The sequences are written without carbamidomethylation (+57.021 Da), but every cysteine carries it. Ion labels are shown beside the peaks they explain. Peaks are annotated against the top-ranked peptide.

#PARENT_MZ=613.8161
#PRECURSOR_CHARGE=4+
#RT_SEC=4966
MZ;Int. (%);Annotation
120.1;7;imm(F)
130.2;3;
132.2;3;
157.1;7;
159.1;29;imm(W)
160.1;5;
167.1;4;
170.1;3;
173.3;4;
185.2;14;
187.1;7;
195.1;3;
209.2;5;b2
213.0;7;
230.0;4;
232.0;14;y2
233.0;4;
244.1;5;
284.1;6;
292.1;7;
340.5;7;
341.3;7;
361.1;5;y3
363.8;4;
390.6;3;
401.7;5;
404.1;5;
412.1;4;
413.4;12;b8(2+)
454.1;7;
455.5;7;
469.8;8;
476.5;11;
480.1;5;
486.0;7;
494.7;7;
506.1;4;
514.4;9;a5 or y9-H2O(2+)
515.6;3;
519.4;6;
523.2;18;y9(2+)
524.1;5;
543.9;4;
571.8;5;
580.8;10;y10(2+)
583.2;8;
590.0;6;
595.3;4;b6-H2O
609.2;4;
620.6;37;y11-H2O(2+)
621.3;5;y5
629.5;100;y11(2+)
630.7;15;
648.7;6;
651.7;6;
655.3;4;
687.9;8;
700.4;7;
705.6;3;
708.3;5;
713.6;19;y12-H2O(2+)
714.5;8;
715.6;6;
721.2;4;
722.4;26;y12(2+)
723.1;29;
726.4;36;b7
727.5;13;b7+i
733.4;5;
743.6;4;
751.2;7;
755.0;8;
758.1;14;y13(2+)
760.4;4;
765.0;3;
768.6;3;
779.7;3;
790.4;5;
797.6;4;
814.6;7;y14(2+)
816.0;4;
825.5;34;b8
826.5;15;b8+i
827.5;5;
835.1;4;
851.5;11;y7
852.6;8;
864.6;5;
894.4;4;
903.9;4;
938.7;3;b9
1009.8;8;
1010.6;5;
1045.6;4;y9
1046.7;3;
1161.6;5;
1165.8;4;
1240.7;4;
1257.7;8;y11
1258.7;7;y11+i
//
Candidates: {"AHFVSALVLAWPDGHTELFEGR": "very high"}
Share of listed intensity explained: 51%
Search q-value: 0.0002
Order taken from the database: A1-H2, F3-L7, G14-H15, T16-E17, L18-F19, G21-R22

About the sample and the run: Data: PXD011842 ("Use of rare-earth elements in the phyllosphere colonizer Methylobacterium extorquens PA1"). The specimen is from Methylorubrum extorquens PA1. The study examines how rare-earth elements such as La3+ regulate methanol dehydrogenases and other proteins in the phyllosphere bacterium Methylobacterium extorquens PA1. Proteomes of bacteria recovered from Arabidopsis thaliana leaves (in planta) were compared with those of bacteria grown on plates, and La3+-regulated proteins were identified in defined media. Sample conditions: strain: PA1; material: bacterial cells. Proteolytic enzyme: trypsin. Setup: Orbitrap Fusion, HCD. Low-resolution MS/MS; allow 0.5 m/z on fragment masses.